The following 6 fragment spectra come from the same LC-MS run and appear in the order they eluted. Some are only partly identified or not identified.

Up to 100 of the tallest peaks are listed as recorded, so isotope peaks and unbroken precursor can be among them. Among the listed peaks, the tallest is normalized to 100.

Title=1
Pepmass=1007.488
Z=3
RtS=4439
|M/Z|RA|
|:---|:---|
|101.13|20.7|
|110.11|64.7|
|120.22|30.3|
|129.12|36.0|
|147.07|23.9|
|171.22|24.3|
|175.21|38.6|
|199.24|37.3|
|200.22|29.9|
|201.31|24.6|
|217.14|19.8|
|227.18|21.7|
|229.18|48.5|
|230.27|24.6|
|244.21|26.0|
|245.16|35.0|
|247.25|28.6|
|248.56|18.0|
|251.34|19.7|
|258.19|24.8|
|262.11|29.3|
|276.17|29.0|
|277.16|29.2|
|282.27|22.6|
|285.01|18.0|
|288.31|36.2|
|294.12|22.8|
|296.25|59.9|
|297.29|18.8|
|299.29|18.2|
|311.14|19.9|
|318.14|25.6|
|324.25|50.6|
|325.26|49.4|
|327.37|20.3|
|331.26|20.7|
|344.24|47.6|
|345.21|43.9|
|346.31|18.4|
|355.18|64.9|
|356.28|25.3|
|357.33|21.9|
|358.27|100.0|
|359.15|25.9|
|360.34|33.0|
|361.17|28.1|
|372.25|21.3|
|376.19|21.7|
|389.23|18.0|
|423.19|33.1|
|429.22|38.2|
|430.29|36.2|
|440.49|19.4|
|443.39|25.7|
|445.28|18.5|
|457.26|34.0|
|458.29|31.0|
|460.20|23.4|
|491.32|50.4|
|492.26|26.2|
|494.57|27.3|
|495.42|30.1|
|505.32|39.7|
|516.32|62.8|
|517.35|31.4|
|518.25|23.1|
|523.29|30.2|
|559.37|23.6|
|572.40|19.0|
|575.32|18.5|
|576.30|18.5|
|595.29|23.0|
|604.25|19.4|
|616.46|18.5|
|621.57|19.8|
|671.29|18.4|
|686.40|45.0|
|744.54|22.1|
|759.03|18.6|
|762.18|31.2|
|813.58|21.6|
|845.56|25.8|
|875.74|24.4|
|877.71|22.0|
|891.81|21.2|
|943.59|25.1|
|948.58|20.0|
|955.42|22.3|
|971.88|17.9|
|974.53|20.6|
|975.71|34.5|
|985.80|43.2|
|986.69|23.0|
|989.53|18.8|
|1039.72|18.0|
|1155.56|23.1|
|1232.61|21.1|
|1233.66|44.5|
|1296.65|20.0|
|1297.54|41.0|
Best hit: no confident match

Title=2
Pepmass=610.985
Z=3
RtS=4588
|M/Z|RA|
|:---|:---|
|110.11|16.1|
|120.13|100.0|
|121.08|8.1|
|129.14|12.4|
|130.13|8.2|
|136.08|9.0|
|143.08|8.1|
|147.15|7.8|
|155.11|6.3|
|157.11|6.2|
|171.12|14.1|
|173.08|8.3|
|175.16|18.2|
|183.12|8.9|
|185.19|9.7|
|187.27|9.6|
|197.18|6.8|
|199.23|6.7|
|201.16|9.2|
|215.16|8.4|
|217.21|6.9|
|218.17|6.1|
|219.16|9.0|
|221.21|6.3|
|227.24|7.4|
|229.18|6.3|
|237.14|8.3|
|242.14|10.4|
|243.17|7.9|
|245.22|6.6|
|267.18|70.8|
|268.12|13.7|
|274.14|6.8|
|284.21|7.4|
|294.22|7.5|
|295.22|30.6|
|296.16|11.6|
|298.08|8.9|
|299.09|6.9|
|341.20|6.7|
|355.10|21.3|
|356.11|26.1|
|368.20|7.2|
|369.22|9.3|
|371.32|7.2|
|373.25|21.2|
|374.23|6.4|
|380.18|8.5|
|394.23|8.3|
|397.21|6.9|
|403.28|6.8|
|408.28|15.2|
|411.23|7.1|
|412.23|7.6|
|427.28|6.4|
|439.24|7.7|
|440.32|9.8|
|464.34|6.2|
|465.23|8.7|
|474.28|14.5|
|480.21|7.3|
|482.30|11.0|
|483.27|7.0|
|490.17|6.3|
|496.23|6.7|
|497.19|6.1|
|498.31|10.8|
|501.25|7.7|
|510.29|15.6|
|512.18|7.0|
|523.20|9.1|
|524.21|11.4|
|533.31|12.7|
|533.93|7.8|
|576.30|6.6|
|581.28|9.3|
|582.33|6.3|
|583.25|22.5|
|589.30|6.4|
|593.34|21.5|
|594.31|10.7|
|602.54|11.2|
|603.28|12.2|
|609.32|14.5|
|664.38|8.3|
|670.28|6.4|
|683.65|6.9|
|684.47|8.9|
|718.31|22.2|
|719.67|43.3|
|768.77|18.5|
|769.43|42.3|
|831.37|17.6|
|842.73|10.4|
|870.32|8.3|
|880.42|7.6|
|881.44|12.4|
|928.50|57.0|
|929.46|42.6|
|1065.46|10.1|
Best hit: FFVASDVHPQ(+0.98)TLDVVR [90%]
Elemental formula: C84H127N21O25
Labelled peaks:
y_1: 175.16
y_2: 274.14
y_3: 373.25
y_3++: 187.27
y_7: 831.37
y_8: 928.50
y_9: 1065.46
y_9++: 533.31
y_13++: 719.67
y_14++: 768.77
y_15++: 842.73
b_2: 295.22
b_3: 394.23
b_4: 465.23
y_1-H2O: 157.11
a_2: 267.18
y_10++ or y_5-H2O: 583.25
imm H: 110.11
imm F: 120.13
y_3 isotope: 374.23
y_8 isotope: 929.46

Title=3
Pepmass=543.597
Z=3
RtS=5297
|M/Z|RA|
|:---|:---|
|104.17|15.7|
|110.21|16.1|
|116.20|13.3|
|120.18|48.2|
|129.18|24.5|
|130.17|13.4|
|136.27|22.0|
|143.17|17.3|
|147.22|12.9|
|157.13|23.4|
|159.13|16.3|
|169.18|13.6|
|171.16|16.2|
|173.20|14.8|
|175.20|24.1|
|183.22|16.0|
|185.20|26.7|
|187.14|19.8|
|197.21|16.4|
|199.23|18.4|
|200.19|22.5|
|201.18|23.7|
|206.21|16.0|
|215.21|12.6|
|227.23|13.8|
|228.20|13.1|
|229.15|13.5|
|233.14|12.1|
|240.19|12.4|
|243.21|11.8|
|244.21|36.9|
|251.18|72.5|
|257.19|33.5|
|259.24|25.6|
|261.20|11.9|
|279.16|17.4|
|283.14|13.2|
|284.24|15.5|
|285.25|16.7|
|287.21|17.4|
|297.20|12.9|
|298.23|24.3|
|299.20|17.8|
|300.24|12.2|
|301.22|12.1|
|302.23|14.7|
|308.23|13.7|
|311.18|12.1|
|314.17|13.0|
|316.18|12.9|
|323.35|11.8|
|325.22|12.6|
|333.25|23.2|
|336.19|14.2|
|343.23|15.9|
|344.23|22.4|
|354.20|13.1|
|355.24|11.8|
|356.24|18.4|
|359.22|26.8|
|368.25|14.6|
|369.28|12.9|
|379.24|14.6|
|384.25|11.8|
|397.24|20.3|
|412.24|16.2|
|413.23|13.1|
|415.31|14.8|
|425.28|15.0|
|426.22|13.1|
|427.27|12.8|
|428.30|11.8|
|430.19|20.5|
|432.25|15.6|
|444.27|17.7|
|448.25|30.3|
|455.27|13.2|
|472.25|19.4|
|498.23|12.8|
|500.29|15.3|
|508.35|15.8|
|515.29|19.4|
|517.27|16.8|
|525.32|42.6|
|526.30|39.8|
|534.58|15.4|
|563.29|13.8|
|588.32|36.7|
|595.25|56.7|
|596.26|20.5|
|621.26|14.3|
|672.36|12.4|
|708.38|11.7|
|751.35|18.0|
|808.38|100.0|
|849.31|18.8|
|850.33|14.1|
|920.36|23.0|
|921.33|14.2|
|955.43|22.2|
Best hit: DYRDAIDALFDASR at M+1 [99%]
Elemental formula: C70H106N20O25
Labelled peaks:
y_1: 175.20
y_3: 333.25
y_4: 448.25
y_5: 595.25
y_6: 708.38
b_2: 279.16
b_5: 621.26
b_5++: 311.18
b_7: 849.31
b_7++: 425.28
b_8: 920.36
b_9++: 517.27
y_1-H2O: 157.13
y_2-H2O: 244.21
y_3-NH3: 316.18
y_4-H2O: 430.19
y_11-H2O++: 588.32
a_2: 251.18
imm F: 120.18
y_5 isotope: 596.26
b_8 isotope: 921.33

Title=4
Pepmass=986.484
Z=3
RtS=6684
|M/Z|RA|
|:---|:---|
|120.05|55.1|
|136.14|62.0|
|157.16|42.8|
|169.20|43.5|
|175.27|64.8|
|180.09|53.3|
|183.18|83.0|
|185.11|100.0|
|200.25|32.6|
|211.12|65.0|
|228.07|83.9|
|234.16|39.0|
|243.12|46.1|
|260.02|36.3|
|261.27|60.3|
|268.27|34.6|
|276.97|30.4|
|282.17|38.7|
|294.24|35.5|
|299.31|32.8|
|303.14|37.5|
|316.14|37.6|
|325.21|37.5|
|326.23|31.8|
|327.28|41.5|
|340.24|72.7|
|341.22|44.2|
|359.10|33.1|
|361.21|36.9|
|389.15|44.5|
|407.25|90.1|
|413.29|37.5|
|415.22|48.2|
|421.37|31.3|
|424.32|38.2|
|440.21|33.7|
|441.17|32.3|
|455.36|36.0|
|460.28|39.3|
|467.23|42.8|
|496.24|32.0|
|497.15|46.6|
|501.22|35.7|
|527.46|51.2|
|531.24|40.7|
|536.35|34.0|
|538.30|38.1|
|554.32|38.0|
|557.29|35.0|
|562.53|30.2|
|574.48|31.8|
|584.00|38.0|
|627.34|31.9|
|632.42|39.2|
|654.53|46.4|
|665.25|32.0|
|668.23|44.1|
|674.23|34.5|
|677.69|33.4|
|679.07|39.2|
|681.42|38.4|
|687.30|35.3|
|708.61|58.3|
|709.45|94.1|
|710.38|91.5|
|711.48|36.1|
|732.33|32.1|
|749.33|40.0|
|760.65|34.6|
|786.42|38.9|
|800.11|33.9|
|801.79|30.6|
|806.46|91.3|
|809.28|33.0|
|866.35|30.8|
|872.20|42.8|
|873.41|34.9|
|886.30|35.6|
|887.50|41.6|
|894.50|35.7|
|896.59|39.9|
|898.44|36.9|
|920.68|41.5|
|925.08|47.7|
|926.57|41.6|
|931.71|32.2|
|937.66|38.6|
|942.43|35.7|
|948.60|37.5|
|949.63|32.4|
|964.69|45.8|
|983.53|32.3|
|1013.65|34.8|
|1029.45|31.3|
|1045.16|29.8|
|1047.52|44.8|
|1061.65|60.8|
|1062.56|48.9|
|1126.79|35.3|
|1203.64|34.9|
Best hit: NSTTASAADKLSSAASSAATQGGEAMETVIK at M+2 [40%]
Labelled peaks:
y_2: 260.02
y_3: 359.10
y_4: 460.28
y_20++: 948.60
y_23++: 1126.79
b_3: 303.14
b_16++: 732.33

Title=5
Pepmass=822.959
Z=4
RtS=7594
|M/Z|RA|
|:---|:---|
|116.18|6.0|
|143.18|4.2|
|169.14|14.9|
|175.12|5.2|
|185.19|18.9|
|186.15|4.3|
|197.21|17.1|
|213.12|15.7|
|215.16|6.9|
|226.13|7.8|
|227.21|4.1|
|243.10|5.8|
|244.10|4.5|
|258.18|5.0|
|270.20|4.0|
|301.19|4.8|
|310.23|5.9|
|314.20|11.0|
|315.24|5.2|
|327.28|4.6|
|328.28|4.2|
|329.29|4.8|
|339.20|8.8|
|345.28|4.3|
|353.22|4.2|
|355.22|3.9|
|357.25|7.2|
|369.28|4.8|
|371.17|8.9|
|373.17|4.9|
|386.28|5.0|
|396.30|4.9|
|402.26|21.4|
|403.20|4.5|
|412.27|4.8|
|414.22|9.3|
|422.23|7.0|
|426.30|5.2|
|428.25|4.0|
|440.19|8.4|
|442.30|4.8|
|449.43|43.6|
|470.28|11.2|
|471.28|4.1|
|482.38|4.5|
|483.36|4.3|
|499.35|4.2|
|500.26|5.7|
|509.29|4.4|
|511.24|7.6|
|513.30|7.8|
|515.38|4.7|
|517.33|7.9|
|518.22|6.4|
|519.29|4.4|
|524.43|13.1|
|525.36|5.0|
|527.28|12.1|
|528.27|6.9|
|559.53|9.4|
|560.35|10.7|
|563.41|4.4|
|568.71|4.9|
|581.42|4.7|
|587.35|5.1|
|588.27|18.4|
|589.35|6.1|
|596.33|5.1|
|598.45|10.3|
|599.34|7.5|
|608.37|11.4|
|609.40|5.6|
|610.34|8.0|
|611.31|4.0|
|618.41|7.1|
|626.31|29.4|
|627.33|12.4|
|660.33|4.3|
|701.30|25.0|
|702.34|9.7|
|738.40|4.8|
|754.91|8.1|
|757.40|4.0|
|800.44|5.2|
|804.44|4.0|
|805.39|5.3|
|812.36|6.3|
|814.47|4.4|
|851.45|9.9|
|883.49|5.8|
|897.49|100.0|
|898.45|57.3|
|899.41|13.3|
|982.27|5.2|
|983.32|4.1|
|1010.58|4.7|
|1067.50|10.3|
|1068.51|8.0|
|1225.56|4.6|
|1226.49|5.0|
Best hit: IVTGVGVPQITAVSDAVEALEGLGIPVIADGGIR at M+2 [75%] / IVTGVGVPQ(+0.98)ITAVSDAVEALEGLGIPVIADGGIR at M+1 [15%]
A deamidated peptide is hard to tell from a heavier isotope of the unmodified one.
Labelled peaks (top candidate):
y_1: 175.12
y_3: 345.28
y_4: 402.26
y_5: 517.33
y_6: 588.27
y_7: 701.30
y_8: 800.44
y_9: 897.49
y_9++: 449.43
y_10: 1010.58
y_11: 1067.50
b_2: 213.12
b_3: 314.20
b_4: 371.17
b_5: 470.28
b_6: 527.28
b_7: 626.31
b_9: 851.45
b_16++: 754.91
b_17++: 804.44
y_2-H2O: 270.20
y_5-NH3: 500.26
b_4-H2O: 353.22
b_6-H2O: 509.29
b_7-H2O: 608.37
a_2: 185.19
a_7: 598.45
y_4 isotope: 403.20
b_5 isotope: 471.28
y_6 isotope: 589.35
b_7-H2O isotope: 609.40
b_7 isotope: 627.33
y_7 isotope: 702.34
y_9 isotope: 898.45
y_11 isotope: 1068.51

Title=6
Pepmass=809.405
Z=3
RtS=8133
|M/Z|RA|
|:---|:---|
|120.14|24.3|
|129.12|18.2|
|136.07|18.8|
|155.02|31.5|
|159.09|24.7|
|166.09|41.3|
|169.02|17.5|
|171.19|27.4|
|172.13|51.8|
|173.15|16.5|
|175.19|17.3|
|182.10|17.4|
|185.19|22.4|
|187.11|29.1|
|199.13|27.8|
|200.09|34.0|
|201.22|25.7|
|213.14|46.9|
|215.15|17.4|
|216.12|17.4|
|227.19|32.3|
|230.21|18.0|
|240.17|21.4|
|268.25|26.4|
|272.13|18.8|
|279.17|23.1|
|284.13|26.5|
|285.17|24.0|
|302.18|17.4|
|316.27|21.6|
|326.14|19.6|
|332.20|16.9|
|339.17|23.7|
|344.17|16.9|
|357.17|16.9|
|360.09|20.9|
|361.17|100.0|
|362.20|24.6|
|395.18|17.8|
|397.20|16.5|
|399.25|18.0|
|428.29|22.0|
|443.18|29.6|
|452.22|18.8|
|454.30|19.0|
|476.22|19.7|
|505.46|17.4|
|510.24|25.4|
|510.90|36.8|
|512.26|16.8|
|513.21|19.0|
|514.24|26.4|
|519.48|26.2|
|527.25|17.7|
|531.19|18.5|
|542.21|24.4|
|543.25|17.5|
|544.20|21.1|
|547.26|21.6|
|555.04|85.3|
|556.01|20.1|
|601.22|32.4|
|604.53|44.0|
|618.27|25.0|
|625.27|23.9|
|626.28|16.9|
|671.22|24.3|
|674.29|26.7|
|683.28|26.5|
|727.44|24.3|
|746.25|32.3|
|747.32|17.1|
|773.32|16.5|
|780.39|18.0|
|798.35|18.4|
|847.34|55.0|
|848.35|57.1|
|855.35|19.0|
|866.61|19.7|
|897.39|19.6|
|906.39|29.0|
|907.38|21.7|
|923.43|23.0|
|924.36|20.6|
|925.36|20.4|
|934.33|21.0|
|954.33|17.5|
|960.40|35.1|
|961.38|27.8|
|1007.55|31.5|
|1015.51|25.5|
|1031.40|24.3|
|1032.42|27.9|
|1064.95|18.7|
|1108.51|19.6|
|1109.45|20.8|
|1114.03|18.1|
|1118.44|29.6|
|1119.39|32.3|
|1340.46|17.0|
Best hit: QAPDFTAAAVLGSGEIVENFNFK at M+1 [40%] / Q(+0.98)APDFTAAAVLGSGEIVENFNFK [25%]
A deamidated peptide is hard to tell from a heavier isotope of the unmodified one.
Labelled peaks (top candidate):
y_4: 555.04
y_6: 798.35
y_7: 897.39
y_12: 1340.46
y_12++: 671.22
y_13++: 727.44
y_16++: 848.35
y_18++: 934.33
y_19++: 1007.55
y_20++: 1064.95
b_2: 200.09
y_1-H2O: 129.12
y_6-H2O: 780.39
b_2-H2O: 182.10
b_3-H2O: 279.17
b_4-NH3: 395.18
b_5-NH3: 542.21
b_9-H2O: 855.35
a_2: 172.13
imm F: 120.14
y_4 isotope: 556.01

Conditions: Cleavage enzyme: trypsin. Instrument for these spectra: Orbitrap Fusion Lumos. Fragments were measured at unit resolution, so match them within 0.5 m/z.